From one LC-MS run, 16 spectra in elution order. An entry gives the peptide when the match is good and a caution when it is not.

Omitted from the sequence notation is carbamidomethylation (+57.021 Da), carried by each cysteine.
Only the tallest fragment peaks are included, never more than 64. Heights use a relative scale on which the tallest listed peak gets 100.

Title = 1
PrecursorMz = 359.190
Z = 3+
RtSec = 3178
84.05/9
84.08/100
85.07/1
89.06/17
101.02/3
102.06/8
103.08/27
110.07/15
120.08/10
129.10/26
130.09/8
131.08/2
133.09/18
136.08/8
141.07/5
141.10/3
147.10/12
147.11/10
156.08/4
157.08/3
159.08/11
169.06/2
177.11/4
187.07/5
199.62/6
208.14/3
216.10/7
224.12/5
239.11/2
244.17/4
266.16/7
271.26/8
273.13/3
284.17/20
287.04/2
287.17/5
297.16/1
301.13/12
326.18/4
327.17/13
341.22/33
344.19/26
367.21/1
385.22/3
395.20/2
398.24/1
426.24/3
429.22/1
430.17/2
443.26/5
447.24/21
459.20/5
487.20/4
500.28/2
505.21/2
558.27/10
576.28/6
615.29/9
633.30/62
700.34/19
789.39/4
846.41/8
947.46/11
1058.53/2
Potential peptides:
1. KTGGVGEYHK [99%]
Chemical formula: C47H74N14O15 | Intensity explained: 64% | Order taken from the database: none
Fragment annotation: 147.11 = y(1), 284.17 = y(2), 447.24 = y(3), 224.12 = y(3) 2+, 576.28 = y(4), 633.30 = y(5), 789.39 = y(7), 395.20 = y(7) 2+, 846.41 = y(8), 947.46 = y(9), 287.17 = b(3), 344.19 = b(4), 443.26 = b(5), 500.28 = b(6), 129.10 = y(1)-H2O, 130.09 = y(1)-NH3, 266.16 = y(2)-H2O, 429.22 = y(3)-H2O, 558.27 = y(4)-H2O, 615.29 = y(5)-H2O, 326.18 = b(4)-H2O, 327.17 = b(4)-NH3, 426.24 = b(5)-NH3, 216.10 = internal-TGG, 430.17 = internal-EYH, 487.20 = internal-GEYH, 84.05 = imm. E-H2O, 84.08 = imm. K-NH3, 102.06 = imm. E, 110.07 = imm. H, 136.08 = imm. Y

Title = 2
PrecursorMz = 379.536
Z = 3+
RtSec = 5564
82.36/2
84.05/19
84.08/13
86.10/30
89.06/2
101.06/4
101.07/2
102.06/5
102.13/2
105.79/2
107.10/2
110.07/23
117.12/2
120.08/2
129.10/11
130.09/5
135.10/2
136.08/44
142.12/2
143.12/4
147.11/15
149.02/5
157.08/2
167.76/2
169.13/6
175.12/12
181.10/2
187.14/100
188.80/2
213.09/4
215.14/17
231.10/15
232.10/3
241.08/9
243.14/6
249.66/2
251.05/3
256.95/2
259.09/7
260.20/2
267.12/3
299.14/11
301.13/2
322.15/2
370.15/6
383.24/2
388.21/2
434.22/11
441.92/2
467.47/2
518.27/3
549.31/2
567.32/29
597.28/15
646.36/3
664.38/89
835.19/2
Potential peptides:
1. TLEEPPSHVK [99%]
Chemical formula: C50H81N13O17 | Intensity explained: 70% | Order taken from the database: P6-S7, H8-V9
Fragment annotation: 147.11 = y(1), 383.24 = y(3), 567.32 = y(5), 664.38 = y(6), 518.27 = y(9) 2+, 215.14 = b(2), 129.10 = y(1)-H2O, 130.09 = y(1)-NH3, 549.31 = y(5)-H2O, 388.21 = y(7)-H2O 2+, 187.14 = a(2), 231.10 = internal-EE-CO, 241.08 = internal-EE-H2O, 243.14 = internal-LE, 259.09 = internal-EE, 322.15 = internal-PSH, 84.05 = imm. E-H2O, 84.08 = imm. K-NH3, 86.10 = imm. L/I, 102.06 = imm. E, 110.07 = imm. H

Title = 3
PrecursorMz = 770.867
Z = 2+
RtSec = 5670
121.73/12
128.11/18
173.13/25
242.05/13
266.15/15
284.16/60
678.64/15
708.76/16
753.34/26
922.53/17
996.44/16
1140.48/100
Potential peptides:
1. VTTVGSQDTTGAM[+15.9949]TR [60%]
Fragment annotation: 753.34 = y(7), 996.44 = y(9), 1140.48 = y(11), 284.16 = b(3)-H2O, 173.13 = a(2)

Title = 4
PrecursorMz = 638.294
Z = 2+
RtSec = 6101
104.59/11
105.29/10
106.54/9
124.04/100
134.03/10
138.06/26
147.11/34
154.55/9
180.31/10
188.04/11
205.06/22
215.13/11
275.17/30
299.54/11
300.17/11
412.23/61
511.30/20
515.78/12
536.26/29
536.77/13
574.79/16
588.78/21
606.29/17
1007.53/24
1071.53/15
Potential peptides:
1. GM[+15.9949]GGAM[+15.9949]DLVHGAK [90%]
Chemical formula: C51H86N16O18S2 | Intensity explained: 43% | Order taken from the database: G1-M2, G3-L8, G11-A12
Fragment annotation: 147.11 = y(1), 275.17 = y(3), 412.23 = y(4), 511.30 = y(5), 1071.53 = y(11), 536.26 = y(11) 2+, 205.06 = b(2), 1007.53 = y(11)-CH4SO

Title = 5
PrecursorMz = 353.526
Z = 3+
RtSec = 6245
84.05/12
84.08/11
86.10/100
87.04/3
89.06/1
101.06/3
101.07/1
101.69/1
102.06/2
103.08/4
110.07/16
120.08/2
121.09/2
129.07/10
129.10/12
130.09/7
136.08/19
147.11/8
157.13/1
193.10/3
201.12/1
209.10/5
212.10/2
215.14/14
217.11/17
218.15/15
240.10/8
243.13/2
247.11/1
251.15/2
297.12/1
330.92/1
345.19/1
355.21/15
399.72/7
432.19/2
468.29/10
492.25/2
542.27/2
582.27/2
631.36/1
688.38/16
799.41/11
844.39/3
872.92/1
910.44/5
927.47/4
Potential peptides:
1. IEQGYIHAK [99%]
Chemical formula: C48H75N13O14 | Intensity explained: 77% | Order taken from the database: I1-E2
Fragment annotation: 147.11 = y(1), 218.15 = y(2), 355.21 = y(3), 468.29 = y(4), 631.36 = y(5), 688.38 = y(6), 243.13 = b(2), 129.10 = y(1)-H2O, 130.09 = y(1)-NH3, 201.12 = y(2)-NH3, 799.41 = y(7)-NH3, 927.47 = y(8)-H2O, 215.14 = a(2), 209.10 = internal-HA, 251.15 = internal-IH, 84.05 = imm. E-H2O, 84.08 = imm. K-NH3, 86.10 = imm. L/I, 101.07 = imm. Q, 102.06 = imm. E, 110.07 = imm. H, 136.08 = imm. Y

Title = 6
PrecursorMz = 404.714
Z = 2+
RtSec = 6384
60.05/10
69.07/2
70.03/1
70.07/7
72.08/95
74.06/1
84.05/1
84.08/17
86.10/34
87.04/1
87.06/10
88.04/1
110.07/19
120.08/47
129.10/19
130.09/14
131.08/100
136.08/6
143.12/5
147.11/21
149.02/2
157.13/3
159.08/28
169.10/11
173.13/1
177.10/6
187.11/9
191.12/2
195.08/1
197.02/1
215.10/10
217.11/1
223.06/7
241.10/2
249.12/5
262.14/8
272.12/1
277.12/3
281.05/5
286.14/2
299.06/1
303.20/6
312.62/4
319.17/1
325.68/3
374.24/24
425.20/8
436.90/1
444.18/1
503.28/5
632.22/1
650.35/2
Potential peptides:
1. SAFEAGVK [98%]
Chemical formula: C36H57N9O12 | Intensity explained: 69% | Order taken from the database: S1-A2, G6-V7
Fragment annotation: 147.11 = y(1), 303.20 = y(3), 374.24 = y(4), 503.28 = y(5), 650.35 = y(6), 325.68 = y(6) 2+, 159.08 = b(2), 129.10 = y(1)-H2O, 130.09 = y(1)-NH3, 60.05 = a(1), 131.08 = a(2), 249.12 = internal-FE-CO, 277.12 = internal-FE, 72.08 = imm. V, 84.05 = imm. E-H2O, 84.08 = imm. K-NH3, 120.08 = imm. F

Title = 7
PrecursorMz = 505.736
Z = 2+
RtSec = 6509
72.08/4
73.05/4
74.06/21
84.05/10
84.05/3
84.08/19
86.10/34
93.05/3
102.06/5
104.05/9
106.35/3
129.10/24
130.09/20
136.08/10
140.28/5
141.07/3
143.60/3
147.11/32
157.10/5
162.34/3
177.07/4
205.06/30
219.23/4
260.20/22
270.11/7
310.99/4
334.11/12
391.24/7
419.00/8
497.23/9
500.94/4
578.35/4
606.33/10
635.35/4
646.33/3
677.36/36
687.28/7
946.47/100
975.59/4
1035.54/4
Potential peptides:
1. M[+15.9949]GEASQMLK [99%]
Chemical formula: C40H71N11O15S2 | Intensity explained: 60% | Order taken from the database: M1-G2, S5-Q6
Fragment annotation: 147.11 = y(1), 260.20 = y(2), 391.24 = y(3), 606.33 = y(5), 677.36 = y(6), 205.06 = b(2), 334.11 = b(3), 129.10 = y(1)-H2O, 130.09 = y(1)-NH3, 141.07 = b(2)-CH4SO, 270.11 = b(3)-CH4SO, 687.28 = b(7)-CH4SO, 177.07 = a(2), 497.23 = precursor-NH3 2+, 84.05 = imm. E-H2O, 84.08 = imm. K-NH3, 86.10 = imm. L/I, 102.06 = imm. E, 104.05 = imm. M

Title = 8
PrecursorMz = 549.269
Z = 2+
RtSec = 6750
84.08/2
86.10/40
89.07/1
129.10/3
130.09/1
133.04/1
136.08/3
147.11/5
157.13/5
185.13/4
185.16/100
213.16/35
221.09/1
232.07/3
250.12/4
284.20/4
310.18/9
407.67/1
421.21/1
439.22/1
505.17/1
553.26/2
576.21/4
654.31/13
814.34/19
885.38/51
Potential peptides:
1. VLACTNEYK [99%]
Chemical formula: C47H76N12O16S | Intensity explained: 94% | Order taken from the database: V1-L2
Fragment annotation: 147.11 = y(1), 310.18 = y(2), 439.22 = y(3), 553.26 = y(4), 654.31 = y(5), 814.34 = y(6), 407.67 = y(6) 2+, 885.38 = y(7), 213.16 = b(2), 284.20 = b(3), 129.10 = y(1)-H2O, 130.09 = y(1)-NH3, 421.21 = y(3)-H2O, 185.16 = a(2), 232.07 = internal-AC, 505.17 = internal-CTNE, 84.08 = imm. K-NH3, 86.10 = imm. L/I, 133.04 = imm. C(cam), 136.08 = imm. Y

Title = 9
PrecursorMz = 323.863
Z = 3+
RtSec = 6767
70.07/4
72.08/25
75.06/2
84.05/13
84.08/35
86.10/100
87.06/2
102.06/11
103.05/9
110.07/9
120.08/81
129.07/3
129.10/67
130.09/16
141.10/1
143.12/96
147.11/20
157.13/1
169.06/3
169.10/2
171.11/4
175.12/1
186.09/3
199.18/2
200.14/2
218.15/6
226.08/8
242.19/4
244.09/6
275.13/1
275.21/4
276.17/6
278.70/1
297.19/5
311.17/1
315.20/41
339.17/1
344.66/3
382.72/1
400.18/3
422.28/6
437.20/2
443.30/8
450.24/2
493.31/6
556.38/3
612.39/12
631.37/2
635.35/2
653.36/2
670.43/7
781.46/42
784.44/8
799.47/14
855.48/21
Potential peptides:
1. GLENLKPAK [99%]
Chemical formula: C43H76N12O13 | Intensity explained: 70% | Order taken from the database: G1-L2
Fragment annotation: 147.11 = y(1), 218.15 = y(2), 315.20 = y(3), 443.30 = y(4), 556.38 = y(5), 278.70 = y(5) 2+, 670.43 = y(6), 799.47 = y(7), 171.11 = b(2), 129.10 = y(1)-H2O, 130.09 = y(1)-NH3, 200.14 = y(2)-H2O, 297.19 = y(3)-H2O, 781.46 = y(7)-H2O, 143.12 = a(2), 141.10 = internal-PA-CO, 169.10 = internal-PA, 226.08 = internal-EN-H2O, 242.19 = internal-LK, 244.09 = internal-EN, 70.07 = imm. P, 84.05 = imm. E-H2O, 84.08 = imm. K-NH3, 86.10 = imm. L/I, 87.06 = imm. N, 102.06 = imm. E

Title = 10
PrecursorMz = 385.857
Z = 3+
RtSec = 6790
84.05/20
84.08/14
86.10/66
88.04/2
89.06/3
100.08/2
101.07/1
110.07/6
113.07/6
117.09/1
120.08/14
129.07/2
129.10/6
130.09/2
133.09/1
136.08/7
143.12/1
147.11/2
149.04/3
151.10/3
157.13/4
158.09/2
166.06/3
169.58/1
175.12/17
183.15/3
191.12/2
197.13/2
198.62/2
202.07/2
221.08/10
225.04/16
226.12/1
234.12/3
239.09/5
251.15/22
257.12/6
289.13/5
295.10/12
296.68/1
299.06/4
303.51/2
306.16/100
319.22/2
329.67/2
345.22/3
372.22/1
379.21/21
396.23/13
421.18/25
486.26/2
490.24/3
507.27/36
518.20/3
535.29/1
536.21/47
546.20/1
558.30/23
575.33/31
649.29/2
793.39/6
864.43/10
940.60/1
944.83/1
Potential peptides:
1. LHQQLDDMR [99%]
Chemical formula: C47H78N16O16S | Intensity explained: 62% | Order taken from the database: L1-H2
Fragment annotation: 175.12 = y(1), 306.16 = y(2), 421.18 = y(3), 536.21 = y(4), 649.29 = y(5), 251.15 = b(2), 379.21 = b(3), 507.27 = b(4), 158.09 = y(1)-NH3, 289.13 = y(2)-NH3, 518.20 = y(4)-H2O, 490.24 = b(4)-NH3, 257.12 = internal-QQ, 84.05 = imm. Q-NH3, 86.10 = imm. L/I, 88.04 = imm. D, 101.07 = imm. Q, 110.07 = imm. H

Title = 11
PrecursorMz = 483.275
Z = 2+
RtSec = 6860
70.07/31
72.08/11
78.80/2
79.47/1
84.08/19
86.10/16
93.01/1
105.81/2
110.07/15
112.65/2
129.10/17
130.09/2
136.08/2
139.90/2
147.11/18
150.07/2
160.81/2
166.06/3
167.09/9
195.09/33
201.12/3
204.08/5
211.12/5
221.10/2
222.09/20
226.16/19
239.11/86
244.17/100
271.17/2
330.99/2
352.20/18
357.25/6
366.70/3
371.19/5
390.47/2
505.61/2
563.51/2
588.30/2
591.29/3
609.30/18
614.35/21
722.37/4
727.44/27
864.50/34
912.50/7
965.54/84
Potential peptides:
1. THLEGALPK [99%]
Chemical formula: C43H72N12O13 | Intensity explained: 82% | Order taken from the database: E4-A6
Fragment annotation: 147.11 = y(1), 244.17 = y(2), 357.25 = y(3), 614.35 = y(6), 727.44 = y(7), 864.50 = y(8), 239.11 = b(2), 352.20 = b(3), 609.30 = b(6), 722.37 = b(7), 129.10 = y(1)-H2O, 130.09 = y(1)-NH3, 226.16 = y(2)-H2O, 221.10 = b(2)-H2O, 591.29 = b(6)-H2O, 211.12 = a(2), 965.54 = precursor, 371.19 = internal-LEGA, 70.07 = imm. P, 84.08 = imm. K-NH3, 86.10 = imm. L/I, 110.07 = imm. H

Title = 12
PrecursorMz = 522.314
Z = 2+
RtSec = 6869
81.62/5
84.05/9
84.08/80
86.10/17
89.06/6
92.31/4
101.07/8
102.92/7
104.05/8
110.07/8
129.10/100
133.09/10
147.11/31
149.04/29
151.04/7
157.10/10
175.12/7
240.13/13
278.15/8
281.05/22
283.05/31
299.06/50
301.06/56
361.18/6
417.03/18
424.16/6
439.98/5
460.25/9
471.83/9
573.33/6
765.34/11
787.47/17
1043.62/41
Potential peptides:
1. KQTLLVGER [90%]
Chemical formula: C45H82N14O14 | Intensity explained: 33% | Order taken from the database: K1-Q2, T3-L4, G7-E8
Fragment annotation: 175.12 = y(1), 361.18 = y(3), 460.25 = y(4), 573.33 = y(5), 787.47 = y(7), 240.13 = b(2)-NH3, 1043.62 = precursor, 84.05 = imm. E-H2O, 84.08 = imm. K-NH3, 86.10 = imm. L/I, 101.07 = imm. Q

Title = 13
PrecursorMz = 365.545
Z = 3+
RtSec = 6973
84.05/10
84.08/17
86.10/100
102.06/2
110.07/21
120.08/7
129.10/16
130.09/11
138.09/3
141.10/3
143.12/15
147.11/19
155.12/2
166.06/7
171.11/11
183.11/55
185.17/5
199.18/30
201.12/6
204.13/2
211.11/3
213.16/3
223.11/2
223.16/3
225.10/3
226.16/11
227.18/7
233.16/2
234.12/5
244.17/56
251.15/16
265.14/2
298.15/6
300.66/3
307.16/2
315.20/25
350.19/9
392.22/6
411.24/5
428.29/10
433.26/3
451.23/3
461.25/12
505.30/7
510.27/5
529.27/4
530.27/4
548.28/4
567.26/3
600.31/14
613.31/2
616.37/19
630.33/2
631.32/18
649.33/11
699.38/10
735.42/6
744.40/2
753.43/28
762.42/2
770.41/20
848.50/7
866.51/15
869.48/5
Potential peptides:
1. EVIHSTLAPK [99%]
Chemical formula: C49H83N13O15 | Intensity explained: 61% | Order taken from the database: E1-V2, S5-T6
Fragment annotation: 147.11 = y(1), 244.17 = y(2), 315.20 = y(3), 428.29 = y(4), 616.37 = y(6), 753.43 = y(7), 866.51 = y(8), 129.10 = y(1)-H2O, 130.09 = y(1)-NH3, 226.16 = y(2)-H2O, 735.42 = y(7)-H2O, 848.50 = y(8)-H2O, 211.11 = b(2)-H2O, 461.25 = b(4)-H2O, 548.28 = b(5)-H2O, 649.33 = b(6)-H2O, 762.42 = b(7)-H2O, 102.06 = a(1), 201.12 = a(2), 185.17 = internal-VI-CO, 213.16 = internal-VI, 223.16 = internal-IH-CO, 225.10 = internal-HS, 251.15 = internal-IH, 84.05 = imm. E-H2O, 84.08 = imm. K-NH3, 86.10 = imm. L/I, 110.07 = imm. H
Another precursor seems to contribute: LIVAVAHSSAK, charge 3, m/z 365.89; its peaks: 227.18 = b(2), 392.22 = y(4), 529.27 = y(5), 600.31 = y(6), 699.38 = y(7), 770.41 = y(8), 869.48 = y(9)

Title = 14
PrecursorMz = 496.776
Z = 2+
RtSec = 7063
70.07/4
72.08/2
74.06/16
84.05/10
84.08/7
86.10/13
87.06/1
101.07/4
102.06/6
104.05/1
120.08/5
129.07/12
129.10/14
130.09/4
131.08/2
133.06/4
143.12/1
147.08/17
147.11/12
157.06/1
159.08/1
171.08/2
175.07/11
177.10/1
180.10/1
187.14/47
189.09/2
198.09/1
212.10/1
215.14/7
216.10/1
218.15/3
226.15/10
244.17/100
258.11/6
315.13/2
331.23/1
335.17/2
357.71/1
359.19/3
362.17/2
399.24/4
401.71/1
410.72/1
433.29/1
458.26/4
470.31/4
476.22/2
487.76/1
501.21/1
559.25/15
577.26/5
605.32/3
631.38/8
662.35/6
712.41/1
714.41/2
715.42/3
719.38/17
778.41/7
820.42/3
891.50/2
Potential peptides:
1. TLM[+15.9949]AQTLAK [99%]
Chemical formula: C42H77N11O14S | Intensity explained: 37% | Order taken from the database: A4-T6
Fragment annotation: 147.11 = y(1), 218.15 = y(2), 331.23 = y(3), 631.38 = y(6), 778.41 = y(7), 891.50 = y(8), 215.14 = b(2), 362.17 = b(3), 129.10 = y(1)-H2O, 130.09 = y(1)-NH3, 74.06 = a(1), 187.14 = a(2), 84.05 = imm. Q-NH3, 84.08 = imm. K-NH3, 86.10 = imm. L/I, 101.07 = imm. Q, 104.05 = imm. M
Another precursor seems to contribute: SSTGGFVDPK, charge 2, m/z 497.75; its peaks: 175.07 = b(2), 244.17 = y(2), 359.19 = y(3), 458.26 = y(4), 662.35 = y(6), 719.38 = y(7), 820.42 = y(8)

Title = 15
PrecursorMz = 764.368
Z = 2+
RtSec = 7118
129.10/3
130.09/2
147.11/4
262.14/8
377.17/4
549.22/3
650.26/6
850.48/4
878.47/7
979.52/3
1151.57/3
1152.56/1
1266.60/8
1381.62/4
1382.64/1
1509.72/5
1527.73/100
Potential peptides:
1. RVSSATYITGDDDK [90%]
Chemical formula: C63H102N18O26 | Intensity explained: 95% | Order taken from the database: R1-I8, G10-D11
Fragment annotation: 147.11 = y(1), 262.14 = y(2), 377.17 = y(3), 549.22 = y(5), 650.26 = y(6), 878.47 = b(8), 979.52 = b(9), 1151.57 = b(11), 1266.60 = b(12), 1381.62 = b(13), 129.10 = y(1)-H2O, 130.09 = y(1)-NH3, 850.48 = a(8), 1527.73 = precursor

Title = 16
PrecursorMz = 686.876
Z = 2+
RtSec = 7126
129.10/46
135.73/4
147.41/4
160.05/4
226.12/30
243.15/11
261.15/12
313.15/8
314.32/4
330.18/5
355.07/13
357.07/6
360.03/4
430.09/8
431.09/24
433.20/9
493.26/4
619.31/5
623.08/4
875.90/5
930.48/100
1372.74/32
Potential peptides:
1. LSNKPTISVGDNK [90%]
Chemical formula: C58H101N17O21 | Intensity explained: 64% | Order taken from the database: L1-K4, P5-I7, S8-V9, G10-D11, N12-K13
Fragment annotation: 261.15 = y(2), 433.20 = y(4), 619.31 = y(6), 930.48 = y(9), 129.10 = y(1)-H2O, 243.15 = y(2)-H2O, 1372.74 = precursor, 330.18 = internal-SNK

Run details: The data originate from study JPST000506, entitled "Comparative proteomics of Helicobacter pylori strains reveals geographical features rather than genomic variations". Recorded for this sample: organism: Helicobacter pylori. The proteins underwent trypsin digestion.